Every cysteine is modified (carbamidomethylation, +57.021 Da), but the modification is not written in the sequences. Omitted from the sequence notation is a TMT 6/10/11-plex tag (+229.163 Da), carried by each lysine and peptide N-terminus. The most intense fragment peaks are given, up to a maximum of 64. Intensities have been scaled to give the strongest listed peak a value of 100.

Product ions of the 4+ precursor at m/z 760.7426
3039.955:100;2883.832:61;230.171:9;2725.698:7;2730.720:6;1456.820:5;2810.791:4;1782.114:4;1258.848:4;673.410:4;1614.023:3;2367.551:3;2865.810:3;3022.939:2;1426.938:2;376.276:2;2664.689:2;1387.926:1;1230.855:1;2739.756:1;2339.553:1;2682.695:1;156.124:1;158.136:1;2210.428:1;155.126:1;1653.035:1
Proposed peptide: AAATKKPAPEKKPAEK
Probability: 0.90
Elemental formula: C122[13C]24H249N27[15N]6O34
Error: +0.5 ppm
Explained intensity: 60%
Backbone bonds with an ion: 6 of 15
Taxon: Homo sapiens
Observed mass: 3038.941 Da
Order taken from the database: A2-K6, P7-A8, P9-E10, P13-E15
Labelled peaks: 376.28 y1, 673.41 y4, 1387.93 y6, 1614.02 y8, 1782.11 y10, 2739.76 y15, 1258.85 b6, 1426.94 b8, 1653.04 b10, 2367.55 b12, 2664.69 b15, 1230.86 a6, 2339.55 a12, 3039.96 parent, 230.17 tag ion

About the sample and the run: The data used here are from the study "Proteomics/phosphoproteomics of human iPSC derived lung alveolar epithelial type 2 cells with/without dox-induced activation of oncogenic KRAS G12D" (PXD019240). Organism: Homo sapiens. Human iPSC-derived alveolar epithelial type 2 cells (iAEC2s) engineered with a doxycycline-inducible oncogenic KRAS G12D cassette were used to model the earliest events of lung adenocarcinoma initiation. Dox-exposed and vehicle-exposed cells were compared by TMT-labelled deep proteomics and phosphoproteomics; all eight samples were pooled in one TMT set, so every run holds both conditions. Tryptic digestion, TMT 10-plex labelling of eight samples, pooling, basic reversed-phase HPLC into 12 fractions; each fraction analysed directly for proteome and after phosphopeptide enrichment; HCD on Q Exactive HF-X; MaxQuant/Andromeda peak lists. Sample details: strain: iPSC line with NKX2-1 GFP and SFTPC tdTomato reporters; material: iPSC-derived alveolar epithelial type 2 cells; genotype: doxycycline-inducible KRAS G12D in AAVS1; extract: whole proteome; tmt mix: doxycycline vs vehicle. Digestion enzyme: trypsin. The measurements were made on Q Exactive HF-X. The peak lists were processed by MaxQuant, which moves fragments of known charge to their 1+ m/z.